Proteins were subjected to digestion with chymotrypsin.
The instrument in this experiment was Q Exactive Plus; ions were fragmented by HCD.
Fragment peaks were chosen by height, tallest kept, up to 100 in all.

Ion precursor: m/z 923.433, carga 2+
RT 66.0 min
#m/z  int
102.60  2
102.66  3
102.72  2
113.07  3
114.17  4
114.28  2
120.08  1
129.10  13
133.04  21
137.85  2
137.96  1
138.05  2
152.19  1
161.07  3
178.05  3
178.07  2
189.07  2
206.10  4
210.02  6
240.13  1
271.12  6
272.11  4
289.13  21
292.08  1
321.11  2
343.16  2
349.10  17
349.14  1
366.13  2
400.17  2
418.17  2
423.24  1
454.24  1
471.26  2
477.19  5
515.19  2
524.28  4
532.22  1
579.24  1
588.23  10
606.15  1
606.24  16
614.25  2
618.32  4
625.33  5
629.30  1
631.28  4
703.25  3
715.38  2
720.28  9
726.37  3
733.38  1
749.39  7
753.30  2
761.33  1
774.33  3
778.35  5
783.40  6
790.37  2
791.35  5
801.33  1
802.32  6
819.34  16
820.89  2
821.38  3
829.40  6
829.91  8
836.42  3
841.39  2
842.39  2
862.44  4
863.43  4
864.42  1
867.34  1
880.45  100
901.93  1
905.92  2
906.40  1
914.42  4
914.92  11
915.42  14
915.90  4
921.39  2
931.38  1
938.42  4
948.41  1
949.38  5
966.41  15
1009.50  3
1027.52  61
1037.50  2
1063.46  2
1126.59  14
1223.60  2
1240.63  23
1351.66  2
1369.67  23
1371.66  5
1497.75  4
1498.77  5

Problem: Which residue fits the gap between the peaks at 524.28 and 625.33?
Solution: The separation is 101.05, consistent with threonine (T) at residue mass 101.05.

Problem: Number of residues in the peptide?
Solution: Residues: 16.

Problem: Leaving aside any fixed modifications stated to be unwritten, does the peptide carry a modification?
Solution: Yes; carbamidomethylation on C3.

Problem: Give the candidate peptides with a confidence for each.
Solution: GMC[Carbamidomethyl]KENVFPGTTTRTF (very high)

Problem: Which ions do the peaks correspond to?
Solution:
immonium F 120.08
immonium C(cam) 133.04
a2 161.07
b2 189.07
int(C[Carbamidomethyl]K) 289.13
int(MC[Carbamidomethyl]) 292.08
a3 321.11
int(ENV) 343.16
b3 349.10
int(C[Carbamidomethyl]KE-H2O) 400.17
int(C[Carbamidomethyl]KE) 418.17
y3 423.24
int(KENV) 471.26
b4 477.19
y4 524.28
int(C[Carbamidomethyl]KEN) 532.22
b5-H2O 588.23
b5 606.24
y5 625.33
b6-NH3 703.25
b6 720.28
y6 726.37
y13++ 749.39
y7 783.40
b14++ 790.37
a7 791.35
b7-H2O 801.33
b7-NH3 802.32
b7 819.34
y14-NH3++ 820.89
y14++ 829.40
y8-H2O 862.44
y8-NH3 863.43
y8 880.45
p-H2O++ 914.42
p-NH3++ 914.92
p-NH3++ isotope 915.42
a8 938.42
b8-H2O 948.41
b8-NH3 949.38
b8 966.41
y9-H2O 1009.50
y9 1027.52
b9 1063.46
y10 1126.59
y11-NH3 1223.60
y11 1240.63
y12-H2O 1351.66
y12 1369.67
y13 1497.75

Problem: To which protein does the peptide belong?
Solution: Protein kinase C gamma type (PRKCG, P05129), residues 500 to 515.